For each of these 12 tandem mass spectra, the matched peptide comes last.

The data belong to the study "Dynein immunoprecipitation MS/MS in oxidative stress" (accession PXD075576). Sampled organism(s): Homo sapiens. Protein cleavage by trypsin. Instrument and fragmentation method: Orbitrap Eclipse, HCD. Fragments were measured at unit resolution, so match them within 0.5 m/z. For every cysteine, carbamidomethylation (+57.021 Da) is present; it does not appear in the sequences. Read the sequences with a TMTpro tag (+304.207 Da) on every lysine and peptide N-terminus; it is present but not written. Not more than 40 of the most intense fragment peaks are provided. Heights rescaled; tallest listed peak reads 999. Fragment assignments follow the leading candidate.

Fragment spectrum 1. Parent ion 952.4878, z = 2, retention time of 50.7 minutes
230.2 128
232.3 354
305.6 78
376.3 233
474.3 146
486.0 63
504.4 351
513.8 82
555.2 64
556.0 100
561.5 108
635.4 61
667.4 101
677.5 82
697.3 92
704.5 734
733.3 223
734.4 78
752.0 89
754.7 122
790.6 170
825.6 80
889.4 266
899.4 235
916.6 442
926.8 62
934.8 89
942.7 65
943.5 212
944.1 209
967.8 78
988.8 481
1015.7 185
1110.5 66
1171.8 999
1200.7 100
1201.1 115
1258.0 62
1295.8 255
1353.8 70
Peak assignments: {"y2": 232.3, "y4": 474.3, "y6": 704.5, "y8": 916.6, "y9": 1015.7, "y11": 1171.8, "b1": 376.3, "b2": 504.4, "b3": 561.5, "b5": 733.3, "b6": 790.6, "b7": 889.4, "b8": 988.8, "b10": 1200.7, "y8-NH3": 899.4, "prec-H2O++": 943.5, "b5 isotope": 734.4}
What it could be:
1. AQGGDGVVPDTELEGR | high

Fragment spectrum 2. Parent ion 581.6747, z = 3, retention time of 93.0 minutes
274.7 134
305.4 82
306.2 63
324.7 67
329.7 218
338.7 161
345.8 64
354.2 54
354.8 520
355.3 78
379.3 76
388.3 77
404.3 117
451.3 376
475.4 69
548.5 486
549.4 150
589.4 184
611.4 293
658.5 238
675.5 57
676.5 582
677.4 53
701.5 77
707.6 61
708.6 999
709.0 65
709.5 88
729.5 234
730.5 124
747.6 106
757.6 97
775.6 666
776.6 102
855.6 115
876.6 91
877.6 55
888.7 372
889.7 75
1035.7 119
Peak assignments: {"y1": 451.3, "y2": 611.4, "y3": 708.6, "y3++": 354.8, "y4": 855.6, "b1": 404.3, "b2": 475.4, "b3": 589.4, "b4": 676.5, "b5": 775.6, "b5++": 388.3, "b6": 888.7, "b7": 1035.7, "b4-H2O": 658.5, "b5-H2O": 757.6, "b5-H2O++": 379.3, "b4 isotope": 677.4, "b5 isotope": 776.6, "b6 isotope": 889.7}
What it could be:
1. VANSVLFPCK | high

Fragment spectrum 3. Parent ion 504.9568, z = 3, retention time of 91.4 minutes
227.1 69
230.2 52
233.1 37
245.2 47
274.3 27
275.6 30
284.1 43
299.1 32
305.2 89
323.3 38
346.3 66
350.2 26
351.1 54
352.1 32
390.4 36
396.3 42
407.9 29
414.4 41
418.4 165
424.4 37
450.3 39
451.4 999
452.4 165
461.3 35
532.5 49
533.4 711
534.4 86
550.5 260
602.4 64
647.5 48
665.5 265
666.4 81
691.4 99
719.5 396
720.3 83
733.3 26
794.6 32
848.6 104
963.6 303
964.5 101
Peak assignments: {"y1": 451.4, "y2": 550.5, "y3": 665.5, "y4": 794.6, "b1": 418.4, "b2": 533.4, "b3": 719.5, "b4": 848.6, "b5": 963.6, "y3-H2O": 647.5, "a1": 390.4, "a3": 691.4, "y1 isotope": 452.4, "b2 isotope": 534.4, "y3 isotope": 666.4, "b3 isotope": 720.3, "b5 isotope": 964.5}
What it could be:
1. LDWEDVK | high

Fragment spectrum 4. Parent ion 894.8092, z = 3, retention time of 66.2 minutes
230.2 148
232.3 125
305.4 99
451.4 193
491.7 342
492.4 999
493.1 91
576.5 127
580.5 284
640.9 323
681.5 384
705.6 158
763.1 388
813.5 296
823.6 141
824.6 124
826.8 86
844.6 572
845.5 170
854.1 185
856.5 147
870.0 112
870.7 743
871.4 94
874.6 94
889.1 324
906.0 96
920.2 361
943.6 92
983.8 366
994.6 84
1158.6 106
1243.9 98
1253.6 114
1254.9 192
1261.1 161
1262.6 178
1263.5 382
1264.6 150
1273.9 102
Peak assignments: {"y1": 451.4, "y2": 580.5, "y3": 681.5, "y4": 844.6, "y5": 943.6, "y7": 1158.6, "y8": 1273.9, "b3": 983.8, "b3++": 492.4, "b5++": 576.5, "b6++": 640.9, "b7++": 705.6, "b8++": 763.1, "b9++": 813.5, "b10++": 870.7, "b11++": 920.2, "prec-H2O+++": 889.1, "y4 isotope": 845.5}
What it could be:
1. KMDPAEEDTNVYTEK | high

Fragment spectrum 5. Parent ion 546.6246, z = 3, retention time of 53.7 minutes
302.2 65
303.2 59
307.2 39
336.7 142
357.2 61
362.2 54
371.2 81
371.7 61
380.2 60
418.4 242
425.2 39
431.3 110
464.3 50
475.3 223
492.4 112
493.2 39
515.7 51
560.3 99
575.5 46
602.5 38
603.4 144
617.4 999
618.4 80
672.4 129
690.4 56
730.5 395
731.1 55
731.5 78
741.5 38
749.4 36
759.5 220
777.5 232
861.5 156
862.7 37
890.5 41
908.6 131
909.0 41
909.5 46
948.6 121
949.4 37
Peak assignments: {"y4": 431.3, "y5": 560.3, "y6": 617.4, "y7": 730.5, "y8": 861.5, "y9": 948.6, "b1": 418.4, "b3": 603.4, "b4": 690.4, "b5": 777.5, "b6": 908.6, "b4-H2O": 672.4, "b5-H2O": 759.5, "a3": 575.5, "y6 isotope": 618.4, "y8 isotope": 862.7, "y9 isotope": 949.4}
What it could be:
1. LGQSSMLGEQGAR | high

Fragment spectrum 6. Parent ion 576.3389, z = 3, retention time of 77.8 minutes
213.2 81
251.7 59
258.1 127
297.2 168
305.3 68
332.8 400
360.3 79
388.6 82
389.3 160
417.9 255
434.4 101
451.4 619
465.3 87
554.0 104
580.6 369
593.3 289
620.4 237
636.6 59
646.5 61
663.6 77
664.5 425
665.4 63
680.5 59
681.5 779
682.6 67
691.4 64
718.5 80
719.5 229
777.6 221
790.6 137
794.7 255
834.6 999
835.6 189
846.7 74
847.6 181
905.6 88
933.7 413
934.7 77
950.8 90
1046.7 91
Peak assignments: {"y1": 451.4, "y2": 580.6, "y3": 681.5, "y4": 794.7, "y6": 950.8, "b1": 465.3, "b2": 593.3, "b3": 664.5, "b3++": 332.8, "b4": 777.6, "b5": 834.6, "b5++": 417.9, "b6": 933.7, "b7": 1046.7, "y1-NH3": 434.4, "y3-H2O": 663.6, "b3-H2O": 646.5, "a3": 636.6, "b3 isotope": 665.4, "y3 isotope": 682.6, "b5 isotope": 835.6, "b6 isotope": 934.7}
What it could be:
1. CQALGVITEK | high

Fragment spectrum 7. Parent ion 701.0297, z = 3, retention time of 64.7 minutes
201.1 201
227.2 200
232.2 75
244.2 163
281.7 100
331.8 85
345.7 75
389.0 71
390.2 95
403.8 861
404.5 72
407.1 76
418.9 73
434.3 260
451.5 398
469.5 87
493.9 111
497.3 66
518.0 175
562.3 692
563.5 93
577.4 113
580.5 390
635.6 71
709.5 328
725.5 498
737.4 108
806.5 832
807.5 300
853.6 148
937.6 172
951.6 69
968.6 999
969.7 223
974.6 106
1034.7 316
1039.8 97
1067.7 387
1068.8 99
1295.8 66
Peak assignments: {"y1": 451.5, "y2": 580.5, "y3": 709.5, "y4": 806.5, "y4++": 403.8, "y5": 937.6, "y5++": 469.5, "y6": 1034.7, "y6++": 518.0, "b1": 434.3, "b2": 562.3, "b3": 725.5, "b4": 853.6, "b5": 968.6, "b6": 1067.7, "b8": 1295.8, "b5-NH3": 951.6, "y4 isotope": 807.5, "b5 isotope": 969.7, "b6 isotope": 1068.8}
What it could be:
1. EQYQDVPMPEEK | high

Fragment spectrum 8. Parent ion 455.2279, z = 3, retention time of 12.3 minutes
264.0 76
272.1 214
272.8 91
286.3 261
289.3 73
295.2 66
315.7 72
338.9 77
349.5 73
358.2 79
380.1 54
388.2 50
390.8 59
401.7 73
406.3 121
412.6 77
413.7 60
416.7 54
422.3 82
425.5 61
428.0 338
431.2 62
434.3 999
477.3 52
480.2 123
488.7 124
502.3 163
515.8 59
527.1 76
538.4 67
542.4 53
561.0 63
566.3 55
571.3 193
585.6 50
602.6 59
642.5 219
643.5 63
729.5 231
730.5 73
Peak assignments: {"y2": 289.3, "y4": 502.3, "b1": 434.3, "b2": 571.3, "b2++": 286.3, "b4++": 358.2, "b6++": 488.7, "b7++": 538.4, "y2-NH3": 272.1, "a1": 406.3, "b6-H2O++ or b6-NH3++": 480.2}
What it could be:
1. EHSGM[Oxidation]NVNR | high

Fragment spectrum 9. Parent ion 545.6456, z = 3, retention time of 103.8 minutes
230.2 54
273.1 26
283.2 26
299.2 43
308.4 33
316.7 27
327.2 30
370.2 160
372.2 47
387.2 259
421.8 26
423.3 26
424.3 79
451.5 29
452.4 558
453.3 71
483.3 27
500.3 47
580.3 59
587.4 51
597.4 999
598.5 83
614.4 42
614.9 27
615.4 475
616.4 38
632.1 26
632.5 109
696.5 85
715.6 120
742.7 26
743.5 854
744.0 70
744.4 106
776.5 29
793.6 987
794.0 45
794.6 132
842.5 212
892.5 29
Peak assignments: {"y3": 387.2, "y4": 500.3, "y5": 597.4, "y5++": 299.2, "y6": 696.5, "y7": 793.6, "y8": 892.5, "b1": 452.4, "b2": 615.4, "b3": 743.5, "b4": 842.5, "y3-NH3": 370.2, "y4-NH3": 483.3, "y5-NH3": 580.3, "y7-NH3": 776.5, "a1": 424.3, "a2": 587.4, "b1 isotope": 453.3, "y5 isotope": 598.5, "b2 isotope": 616.4}
What it could be:
1. FYQVPVPLPDR | high

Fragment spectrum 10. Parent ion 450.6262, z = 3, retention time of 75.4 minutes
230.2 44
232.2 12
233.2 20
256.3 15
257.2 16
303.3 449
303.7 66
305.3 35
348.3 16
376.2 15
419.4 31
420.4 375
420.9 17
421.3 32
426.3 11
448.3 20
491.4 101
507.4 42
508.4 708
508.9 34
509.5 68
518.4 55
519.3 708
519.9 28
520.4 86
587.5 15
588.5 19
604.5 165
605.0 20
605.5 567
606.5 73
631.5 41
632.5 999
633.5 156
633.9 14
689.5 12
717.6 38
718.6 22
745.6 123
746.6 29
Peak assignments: {"y2": 508.4, "y3": 605.5, "y3++": 303.3, "b1": 420.4, "b2": 519.3, "b3": 632.5, "b4": 745.6, "a3": 604.5, "a2 or y2-NH3": 491.4, "y3 isotope": 606.5, "b3 isotope": 633.5, "b4 isotope": 746.6}
What it could be:
1. DVLIPGK | fairly high

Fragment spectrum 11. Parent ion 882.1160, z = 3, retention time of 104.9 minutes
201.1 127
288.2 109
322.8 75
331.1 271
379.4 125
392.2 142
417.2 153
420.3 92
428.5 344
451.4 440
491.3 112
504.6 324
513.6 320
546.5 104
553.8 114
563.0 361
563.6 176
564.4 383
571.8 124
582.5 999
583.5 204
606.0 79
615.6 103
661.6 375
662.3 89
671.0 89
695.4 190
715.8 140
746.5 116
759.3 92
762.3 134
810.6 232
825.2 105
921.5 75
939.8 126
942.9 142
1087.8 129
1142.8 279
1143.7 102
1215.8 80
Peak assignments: {"y1": 451.4, "y2": 582.5, "y3": 695.4, "y4": 810.6, "y5": 939.8, "y7": 1215.8, "b1": 420.3, "b3": 564.4, "b4": 661.6, "b6++": 428.5, "b9": 1142.8, "b9++": 571.8, "b10++": 615.6, "b12++": 715.8, "y5-H2O": 921.5, "b3-H2O": 546.5, "b9-H2O++": 563.0, "b11-H2O++": 671.0, "a1": 392.2, "y2 isotope": 583.5, "b9 isotope": 1143.7}
What it could be:
1. DSGPPPSTVSEAEFEDIMK | high

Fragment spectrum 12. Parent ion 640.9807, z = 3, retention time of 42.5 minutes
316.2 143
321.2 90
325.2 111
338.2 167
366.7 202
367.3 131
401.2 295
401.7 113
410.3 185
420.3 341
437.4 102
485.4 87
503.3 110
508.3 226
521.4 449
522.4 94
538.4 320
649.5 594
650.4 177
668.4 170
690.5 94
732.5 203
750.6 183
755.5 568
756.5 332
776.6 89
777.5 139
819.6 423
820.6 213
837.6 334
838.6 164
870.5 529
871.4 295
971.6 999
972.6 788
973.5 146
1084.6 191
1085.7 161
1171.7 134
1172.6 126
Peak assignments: {"y2": 338.2, "y3": 437.4, "y4": 508.3, "y5": 668.4, "y6": 755.5, "y7": 870.5, "y8": 971.6, "y9": 1084.6, "y10": 1171.7, "b1": 420.3, "b2": 521.4, "b3": 649.5, "b4": 750.6, "b5": 837.6, "y2-NH3": 321.2, "b2-H2O": 503.3, "b4-H2O": 732.5, "b5-H2O": 819.6, "b2 isotope": 522.4, "y6 isotope": 756.5, "b5-H2O isotope": 820.6, "b5 isotope": 838.6, "y7 isotope": 871.4, "y8 isotope": 972.6, "y9 isotope": 1085.7}
What it could be:
1. DTQTSITDSCAVYR | high